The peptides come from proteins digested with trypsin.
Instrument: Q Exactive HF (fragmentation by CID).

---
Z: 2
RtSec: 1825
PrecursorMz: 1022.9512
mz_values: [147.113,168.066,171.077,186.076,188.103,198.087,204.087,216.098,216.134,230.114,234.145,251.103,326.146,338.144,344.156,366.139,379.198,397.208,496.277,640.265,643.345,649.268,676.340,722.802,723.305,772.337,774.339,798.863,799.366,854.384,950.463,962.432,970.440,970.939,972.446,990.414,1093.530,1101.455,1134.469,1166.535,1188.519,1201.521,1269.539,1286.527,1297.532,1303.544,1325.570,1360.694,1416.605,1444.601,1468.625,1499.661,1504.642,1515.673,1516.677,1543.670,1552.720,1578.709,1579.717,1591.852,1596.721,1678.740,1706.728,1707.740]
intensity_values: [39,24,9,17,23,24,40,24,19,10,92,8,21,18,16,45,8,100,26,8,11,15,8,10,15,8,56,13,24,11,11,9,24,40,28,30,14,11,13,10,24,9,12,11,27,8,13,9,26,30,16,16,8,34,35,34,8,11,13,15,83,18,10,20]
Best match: NTQPIMNT(ph)NGSYFVYSK with an M+1 precursor
ID confidence: 0.90
Not ruled out: NTQPIMNTNGS(ph)YFVYSK with an M+1 precursor (confidence 0.10)
Chemical formula: C87H131N22O31PS
Calculated mass: 2042.8809 Da
Intensity explained: 29%
Observed mass: 2043.888 Da (M+1 peak)
Fragment matches (best match): 147.11 [y1] | 188.10 [a2] | 198.09 [b2-H2O] | 216.10 [b2] | 216.13 [y2-H2O] | 234.15 [y2] | 326.15 [b3-H2O] | 344.16 [b3] | 379.20 [y3-H2O] | 397.21 [y3] | 496.28 [y4] | 643.35 [y5] | 950.46 [y8]